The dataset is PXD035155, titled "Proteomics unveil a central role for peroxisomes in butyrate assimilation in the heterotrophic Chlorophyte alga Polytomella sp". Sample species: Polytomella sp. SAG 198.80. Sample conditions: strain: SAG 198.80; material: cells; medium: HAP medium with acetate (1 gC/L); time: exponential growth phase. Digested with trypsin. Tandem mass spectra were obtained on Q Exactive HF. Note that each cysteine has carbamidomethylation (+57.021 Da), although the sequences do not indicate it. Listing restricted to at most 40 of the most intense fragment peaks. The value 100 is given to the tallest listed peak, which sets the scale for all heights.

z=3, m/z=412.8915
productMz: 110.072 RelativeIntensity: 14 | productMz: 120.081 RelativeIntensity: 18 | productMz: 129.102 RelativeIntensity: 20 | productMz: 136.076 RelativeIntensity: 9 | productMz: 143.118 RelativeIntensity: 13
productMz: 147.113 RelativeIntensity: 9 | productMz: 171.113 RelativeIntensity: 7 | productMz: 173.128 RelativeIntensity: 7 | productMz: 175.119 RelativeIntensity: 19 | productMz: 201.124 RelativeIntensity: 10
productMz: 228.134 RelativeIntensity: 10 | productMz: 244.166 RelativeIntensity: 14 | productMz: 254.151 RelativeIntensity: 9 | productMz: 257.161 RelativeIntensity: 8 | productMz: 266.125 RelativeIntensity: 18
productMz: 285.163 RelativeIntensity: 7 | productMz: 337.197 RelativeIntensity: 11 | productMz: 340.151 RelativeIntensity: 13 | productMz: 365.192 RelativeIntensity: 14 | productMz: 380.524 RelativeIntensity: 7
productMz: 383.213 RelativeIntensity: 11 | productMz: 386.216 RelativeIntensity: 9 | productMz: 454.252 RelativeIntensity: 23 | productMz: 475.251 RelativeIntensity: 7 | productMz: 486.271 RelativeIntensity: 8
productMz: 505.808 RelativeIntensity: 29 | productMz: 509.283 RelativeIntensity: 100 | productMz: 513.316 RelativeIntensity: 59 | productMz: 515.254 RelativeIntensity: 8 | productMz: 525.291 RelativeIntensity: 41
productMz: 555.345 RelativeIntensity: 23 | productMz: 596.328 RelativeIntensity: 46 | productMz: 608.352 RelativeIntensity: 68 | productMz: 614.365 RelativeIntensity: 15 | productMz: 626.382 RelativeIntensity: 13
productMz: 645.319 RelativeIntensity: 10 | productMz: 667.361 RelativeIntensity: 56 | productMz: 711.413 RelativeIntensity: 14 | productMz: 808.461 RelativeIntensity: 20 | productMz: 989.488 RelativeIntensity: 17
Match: EEVASLVGAHPK
Certainty: good, 90%
Mods: none; Chemical formula: C54H89N15O18; Monoisotopic mass: 1235.6510 Da; Explained intensity: 37%; Cleavages seen: 5 of 11; From protein: cysteine desulfurase (PPAR00522_LOCUS11277, A0A6U0VN47); Neutral mass: 1235.653 Da; Stretches of unproven order: E1-A4, S5-L6, G8-H10
Fragment annotation:
ion	m/z
y1	147.113
y2	244.166
y5	509.283
y6	608.352
y8	808.461
y1-H2O	129.102
b3-H2O	340.151
int. VGA	228.134
int. GAH	266.125
int. VGAH	365.192
H immonium	110.072
Further peaks fit a co-eluting peptide: EDLDVAAAAAHR (3+, m/z 413.54): y1 175.119, y3 383.213, y4 454.252, y5 525.291, y6 596.328, y7 667.361